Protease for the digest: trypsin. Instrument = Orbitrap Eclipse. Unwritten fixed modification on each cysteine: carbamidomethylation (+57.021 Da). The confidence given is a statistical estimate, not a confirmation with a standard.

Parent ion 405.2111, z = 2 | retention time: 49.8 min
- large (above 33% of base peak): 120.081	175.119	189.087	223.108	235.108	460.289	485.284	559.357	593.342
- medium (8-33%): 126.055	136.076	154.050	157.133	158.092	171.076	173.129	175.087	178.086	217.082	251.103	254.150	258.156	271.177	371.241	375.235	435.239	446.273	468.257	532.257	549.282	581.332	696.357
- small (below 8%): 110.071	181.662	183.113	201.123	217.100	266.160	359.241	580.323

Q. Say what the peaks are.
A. 175.119: y(1) +R, 375.235: y(3) +SL, 446.273: y(4) +A, 593.342: y(5) +F, 217.082: b(2) +SE, 158.092: y(1)-17, 271.177: y(2)-17, 189.087: a(2), 120.081: immonium F

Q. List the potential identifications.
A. SEFASLR - firm

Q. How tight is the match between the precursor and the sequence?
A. Calculation gives m/z 405.2112, hence an error of -0.3 ppm.